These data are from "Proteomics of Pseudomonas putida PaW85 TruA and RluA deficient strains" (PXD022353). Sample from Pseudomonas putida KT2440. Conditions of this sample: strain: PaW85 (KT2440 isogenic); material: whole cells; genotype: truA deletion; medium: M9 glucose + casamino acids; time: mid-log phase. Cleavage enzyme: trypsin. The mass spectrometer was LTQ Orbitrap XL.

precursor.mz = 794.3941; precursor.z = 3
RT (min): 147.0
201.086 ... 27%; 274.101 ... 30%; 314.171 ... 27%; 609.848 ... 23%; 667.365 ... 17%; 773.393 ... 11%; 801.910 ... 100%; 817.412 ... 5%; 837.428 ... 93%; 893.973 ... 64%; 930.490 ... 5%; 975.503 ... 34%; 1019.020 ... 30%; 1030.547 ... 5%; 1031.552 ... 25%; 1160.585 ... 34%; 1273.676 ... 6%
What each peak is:
609.848 y10^2+
667.365 y11^2+ +D
773.393 y13^2+ +PD
801.910 y14^2+ +G
837.428 y15^2+ +A
893.973 y16^2+ +L
975.503 y17^2+ +Y
1019.020 y18^2+ +S
274.101 b3 +SAD
Shortlist:
* SADASYLAGPDDIYVSPSQIRR 90%
Modifications: none; Theoretical neutral mass: 2380.1659 Da; Error: -2.3 ppm; Protein match: Transcription termination factor Rho (rho, Q88CG7); Species: Pseudomonas putida